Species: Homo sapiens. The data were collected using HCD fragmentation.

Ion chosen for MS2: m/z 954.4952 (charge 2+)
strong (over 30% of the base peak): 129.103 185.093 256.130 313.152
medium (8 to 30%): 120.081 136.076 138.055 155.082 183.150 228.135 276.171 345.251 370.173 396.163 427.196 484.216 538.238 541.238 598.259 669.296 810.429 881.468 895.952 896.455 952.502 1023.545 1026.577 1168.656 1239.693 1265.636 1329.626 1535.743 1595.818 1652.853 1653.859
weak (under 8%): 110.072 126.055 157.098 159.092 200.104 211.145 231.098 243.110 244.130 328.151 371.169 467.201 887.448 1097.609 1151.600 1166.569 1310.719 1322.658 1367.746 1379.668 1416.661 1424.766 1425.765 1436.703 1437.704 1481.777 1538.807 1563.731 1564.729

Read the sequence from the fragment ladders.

The neutral mass of the precursor (m/z 954.4952, 2+) is 1906.976 Da.

From a start of water plus a proton (19.018), the y ions read from the C-terminal end:
y(n) 345.251: +326.233 = residues left unassigned
y(n) 1026.577: +681.326 = residues left unassigned
y(n) 1097.609: +71.032 = A
y(n) 1168.656: +71.047 = A
y(n) 1239.693: +71.037 = A
y(n) 1310.719: +71.026 = A
y(n) 1367.746: +57.027 = G
y(n) 1424.766: +57.020 = G
y(n) 1481.777: +57.011 = G
y(n) 1538.807: +57.030 = G
y(n) 1595.818: +57.011 = G
y(n) 1652.853: +57.035 = G
Final y -> MH+: 255.13 = residues left unassigned

b ions: N-terminus first, starting mass one proton (1.007):
b2 185.093: +184.086 = a mass that would fit P + S
b3 256.130: +71.037 = A
b4 313.152: +57.022 = G
b5 370.173: +57.021 = G
b6 427.196: +57.023 = G
b7 484.216: +57.020 = G
b8 541.238: +57.022 = G
b9 598.259: +57.021 = G
b10 669.296: +71.037 = A
b(n) 1166.569: +497.273 = residues left unassigned
b(n) 1329.626: +163.057 = Y
b(n) 1416.661: +87.035 = S
b(n) 1563.731: +147.070 = F
Difference between MH+ less water and the last b ion: 326.24 = residues left unassigned

b 1166.569 plus y 1026.577 differs from the neutral mass plus two protons by 284.16 = a mass that would fit Q + R

These singly charged ions give only part of the sequence: (184.086 Da)AGGGGGGAAAA(284.16 Da)YSF(326.233 Da).

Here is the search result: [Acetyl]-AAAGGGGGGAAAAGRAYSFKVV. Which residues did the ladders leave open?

184.086: [Acetyl]-AA, 184.085 by calculation
284.16: GRA, 284.160 by calculation
326.233: KVV, 326.232 by calculation
The whole peptide comes to 1906.965 Da, against 1906.976 measured.

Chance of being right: 0.99
Labelled peaks: 345.251 (y(3) +KVV), 1026.577 (y(9)), 1097.609 (y(10) +A), 1168.656 (y(11) +A), 1239.693 (y(12) +A), 1310.719 (y(13) +A), 1367.746 (y(14) +G), 1424.766 (y(15) +G), 1481.777 (y(16) +G), 1538.807 (y(17) +G), 1595.818 (y(18) +G), 1652.853 (y(19) +G), 185.093 (b(2) +[Acetyl]-AA), 256.130 (b(3) +A), 313.152 (b(4) +G), 370.173 (b(5) +G), 427.196 (b(6) +G), 484.216 (b(7) +G), 541.238 (b(8) +G), 598.259 (b(9) +G), 669.296 (b(10) +A), 1166.569 (b(16)), 1329.626 (b(17) +Y), 1416.661 (b(18) +S), 1563.731 (b(19) +F), 895.952 (b(21)(2+) +KV), 887.448 (b(21)-NH3(2+)), 157.098 (a(2)), 228.135 (a(3)), 1535.743 (a(19)), 200.104 (AAG internal), 243.110 (AGGG internal), 276.171 (FK internal), 120.081 (Imm-F), 136.076 (Imm-Y), 896.455 (b(21)(2+) 13C), 1425.765 (y(15) 13C), 1564.729 (b(19) 13C), 1653.859 (y(19) 13C)